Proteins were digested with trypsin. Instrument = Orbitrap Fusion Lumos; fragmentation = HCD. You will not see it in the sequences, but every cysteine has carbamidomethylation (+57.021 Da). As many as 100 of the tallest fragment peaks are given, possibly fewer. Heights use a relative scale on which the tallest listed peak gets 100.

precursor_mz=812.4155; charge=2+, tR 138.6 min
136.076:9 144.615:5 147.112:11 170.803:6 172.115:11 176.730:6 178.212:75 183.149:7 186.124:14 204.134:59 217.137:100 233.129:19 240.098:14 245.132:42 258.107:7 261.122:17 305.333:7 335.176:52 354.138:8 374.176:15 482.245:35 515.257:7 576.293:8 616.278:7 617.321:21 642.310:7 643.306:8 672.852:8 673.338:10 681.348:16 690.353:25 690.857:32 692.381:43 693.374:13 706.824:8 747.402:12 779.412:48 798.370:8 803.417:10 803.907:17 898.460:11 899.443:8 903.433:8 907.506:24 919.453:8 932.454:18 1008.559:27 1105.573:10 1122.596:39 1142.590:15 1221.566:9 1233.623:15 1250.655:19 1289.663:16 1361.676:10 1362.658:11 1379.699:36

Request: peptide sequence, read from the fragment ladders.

The uncharged mass of the precursor at m/z 812.4155 (2+) is 1622.816 Da.

We read the y series from the C-terminus, starting from water plus a proton (19.018):
y1 147.112: +128.094 = K
y2 204.134: +57.022 = G
y3 335.176: +131.042 = M
y4 482.245: +147.069 = F
y6 692.381: +210.136 = tentatively L/I + P, order unknown
y7 779.412: +87.031 = S
y8 907.506: +128.094 = K
y9 1008.559: +101.053 = T
y10 1122.596: +114.037 = N
y11 1250.655: +128.059 = Q
y12 1379.699: +129.044 = E
Delta (MH+ - last y): 244.12 = tentatively F + P, or L/I + M, order unknown

b series, read from the N-terminus, starting from a proton (1.007):
b2 245.132: +244.125 = tentatively F + P, or L/I + M, order unknown
b3 374.176: +129.044 = E
b5 616.278: +242.102 = tentatively N + Q, order unknown
b? 932.454: +316.176 = an open gap
b? 1142.590: +210.136 = tentatively L/I + P, order unknown
b? 1289.663: +147.073 = F
What is left from the last b ion to MH+ less water: 316.15 = tentatively C(+57.02) + R, order unknown

What the steps support is [244.125 Da]EQNTKS[210.136 Da]FMGK; they leave the rest open.

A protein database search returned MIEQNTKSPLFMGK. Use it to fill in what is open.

MI accounts for the 244.125 gap (calc. 244.125).
PL accounts for the 210.136 gap (calc. 210.137).
Peptide mass: 1622.816 Da (calculated).

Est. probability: 99%
Explained peaks:
147.112,y1
186.124,y2-H2O
204.134,y2
217.137,a2
240.098,EQ-H2O internal
245.132,b2
258.107,EQ internal
335.176,y3
374.176,b3
482.245,y4
515.257,b9 2+
616.278,b5
617.321,y11-NH3 2+
681.348,y12-H2O 2+
690.353,y12 2+
690.857,y12 2+ iso1
692.381,y6
779.412,y7
803.417,precursor-H2O 2+
803.907,precursor-NH3 2+
907.506,y8
932.454,b8
1008.559,y9
1105.573,y10-NH3
1122.596,y10
1142.590,b10
1233.623,y11-NH3
1250.655,y11
1289.663,b11
1361.676,y12-H2O
1362.658,y12-NH3
1379.699,y12